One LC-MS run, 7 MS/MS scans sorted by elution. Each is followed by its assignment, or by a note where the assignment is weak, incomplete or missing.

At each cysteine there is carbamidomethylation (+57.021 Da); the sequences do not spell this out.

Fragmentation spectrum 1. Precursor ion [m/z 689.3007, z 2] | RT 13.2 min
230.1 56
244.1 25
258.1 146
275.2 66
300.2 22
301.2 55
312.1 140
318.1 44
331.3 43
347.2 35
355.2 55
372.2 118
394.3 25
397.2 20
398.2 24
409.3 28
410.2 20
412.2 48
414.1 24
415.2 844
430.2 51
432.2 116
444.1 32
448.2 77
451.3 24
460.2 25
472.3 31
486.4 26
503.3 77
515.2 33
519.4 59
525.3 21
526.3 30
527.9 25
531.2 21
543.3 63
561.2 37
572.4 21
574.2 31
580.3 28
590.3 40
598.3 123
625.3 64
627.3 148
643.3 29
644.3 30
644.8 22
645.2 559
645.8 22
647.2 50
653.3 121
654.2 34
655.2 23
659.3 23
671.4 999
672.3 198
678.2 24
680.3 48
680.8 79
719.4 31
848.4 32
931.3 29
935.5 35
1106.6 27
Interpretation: unassigned

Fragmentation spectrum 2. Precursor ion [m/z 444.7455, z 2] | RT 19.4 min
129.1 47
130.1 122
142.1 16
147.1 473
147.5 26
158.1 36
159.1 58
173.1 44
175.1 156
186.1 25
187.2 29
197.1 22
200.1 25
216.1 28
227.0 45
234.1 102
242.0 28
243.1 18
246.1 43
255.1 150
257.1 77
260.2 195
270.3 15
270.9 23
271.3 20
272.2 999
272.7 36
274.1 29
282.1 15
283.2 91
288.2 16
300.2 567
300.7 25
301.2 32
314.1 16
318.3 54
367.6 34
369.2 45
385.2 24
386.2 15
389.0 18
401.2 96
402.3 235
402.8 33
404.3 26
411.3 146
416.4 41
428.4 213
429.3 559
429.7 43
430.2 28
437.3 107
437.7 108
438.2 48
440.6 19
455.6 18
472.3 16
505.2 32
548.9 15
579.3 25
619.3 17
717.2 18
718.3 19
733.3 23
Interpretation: no reliable match

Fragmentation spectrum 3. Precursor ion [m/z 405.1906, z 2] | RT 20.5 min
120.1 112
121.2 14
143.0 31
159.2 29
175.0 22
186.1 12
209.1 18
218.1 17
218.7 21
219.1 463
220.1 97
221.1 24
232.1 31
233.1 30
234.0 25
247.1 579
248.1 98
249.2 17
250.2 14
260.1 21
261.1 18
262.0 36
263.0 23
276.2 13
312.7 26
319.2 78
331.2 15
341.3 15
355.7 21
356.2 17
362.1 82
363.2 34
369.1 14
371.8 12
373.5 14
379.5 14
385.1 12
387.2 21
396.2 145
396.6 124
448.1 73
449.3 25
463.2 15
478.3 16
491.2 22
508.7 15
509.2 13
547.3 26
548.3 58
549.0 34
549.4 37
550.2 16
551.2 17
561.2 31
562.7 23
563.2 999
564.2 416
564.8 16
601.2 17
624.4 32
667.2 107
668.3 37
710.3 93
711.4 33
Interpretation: VFDESGR (prob. 90%)
PTMs: none
Stretches of unproven order: none
Assigned peaks: 563.2: y5; 247.1: b2; 219.1: a2; 564.2: y5 M+1; 396.2: prec-H2O 2+; 120.1: F immonium; 710.3: y6; 362.1: b3; 319.2: y3; 448.1: y4; 711.4: y6 M+1; 232.1: y2; 449.3: y4 M+1; 175.0: y1; 491.2: b4; 355.7: y6 2+

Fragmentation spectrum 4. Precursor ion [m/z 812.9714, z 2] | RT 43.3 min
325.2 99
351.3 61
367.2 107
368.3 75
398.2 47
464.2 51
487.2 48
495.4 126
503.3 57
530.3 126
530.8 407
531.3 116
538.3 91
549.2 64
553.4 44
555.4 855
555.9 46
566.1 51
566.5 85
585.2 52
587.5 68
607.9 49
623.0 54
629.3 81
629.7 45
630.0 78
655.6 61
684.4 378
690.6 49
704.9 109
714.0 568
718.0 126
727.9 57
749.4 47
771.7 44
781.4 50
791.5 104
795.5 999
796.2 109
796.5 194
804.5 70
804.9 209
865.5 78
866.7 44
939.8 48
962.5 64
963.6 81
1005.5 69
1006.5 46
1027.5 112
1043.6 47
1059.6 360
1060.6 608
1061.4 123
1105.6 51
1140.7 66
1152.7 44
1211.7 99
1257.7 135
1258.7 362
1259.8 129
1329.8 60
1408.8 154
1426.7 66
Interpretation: no reliable match

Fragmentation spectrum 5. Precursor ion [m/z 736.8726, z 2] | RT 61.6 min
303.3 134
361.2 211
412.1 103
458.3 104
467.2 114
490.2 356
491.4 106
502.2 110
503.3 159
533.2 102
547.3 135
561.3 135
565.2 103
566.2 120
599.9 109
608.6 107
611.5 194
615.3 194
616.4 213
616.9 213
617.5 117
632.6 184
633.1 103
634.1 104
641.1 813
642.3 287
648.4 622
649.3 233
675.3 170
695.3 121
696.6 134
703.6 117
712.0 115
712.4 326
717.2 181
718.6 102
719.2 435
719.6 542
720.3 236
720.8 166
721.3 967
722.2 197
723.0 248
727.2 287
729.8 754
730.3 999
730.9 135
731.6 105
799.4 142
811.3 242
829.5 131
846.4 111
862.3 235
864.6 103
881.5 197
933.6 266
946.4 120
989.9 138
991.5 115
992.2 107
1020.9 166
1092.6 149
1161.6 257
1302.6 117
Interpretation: not identified

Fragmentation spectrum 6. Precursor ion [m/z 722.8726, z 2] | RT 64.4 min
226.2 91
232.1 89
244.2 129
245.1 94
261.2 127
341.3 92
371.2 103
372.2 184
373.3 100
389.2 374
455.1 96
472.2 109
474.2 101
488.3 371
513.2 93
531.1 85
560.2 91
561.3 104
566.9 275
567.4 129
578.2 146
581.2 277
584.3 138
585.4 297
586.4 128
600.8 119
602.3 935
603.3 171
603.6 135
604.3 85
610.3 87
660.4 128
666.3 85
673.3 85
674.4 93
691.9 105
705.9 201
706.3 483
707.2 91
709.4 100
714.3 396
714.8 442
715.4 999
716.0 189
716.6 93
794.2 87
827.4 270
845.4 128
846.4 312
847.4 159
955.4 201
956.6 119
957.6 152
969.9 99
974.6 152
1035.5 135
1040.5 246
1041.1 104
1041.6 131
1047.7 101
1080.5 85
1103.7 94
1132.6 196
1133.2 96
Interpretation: no confident match

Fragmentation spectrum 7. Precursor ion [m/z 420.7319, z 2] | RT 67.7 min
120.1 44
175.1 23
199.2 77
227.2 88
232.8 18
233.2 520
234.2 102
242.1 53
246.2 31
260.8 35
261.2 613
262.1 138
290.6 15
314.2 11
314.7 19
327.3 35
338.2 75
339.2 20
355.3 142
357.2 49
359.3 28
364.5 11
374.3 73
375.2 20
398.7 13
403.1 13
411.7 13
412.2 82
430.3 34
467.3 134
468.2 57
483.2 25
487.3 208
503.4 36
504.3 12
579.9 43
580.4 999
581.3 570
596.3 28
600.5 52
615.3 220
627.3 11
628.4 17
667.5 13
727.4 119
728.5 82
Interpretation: unknown

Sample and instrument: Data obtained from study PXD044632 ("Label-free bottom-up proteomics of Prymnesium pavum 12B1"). The sample derives from Prymnesium parvum. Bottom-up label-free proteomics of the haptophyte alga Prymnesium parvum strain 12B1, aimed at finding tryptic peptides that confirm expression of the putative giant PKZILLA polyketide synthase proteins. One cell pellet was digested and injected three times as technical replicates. Recorded for this sample: strain: 12B1; material: lyophilized cell pellet; extract: tryptic peptides (urea/SDS lysate). The proteins were cleaved with trypsin. These are CID spectra acquired on Orbitrap Fusion. Expect fragment mass errors of up to 0.5 m/z.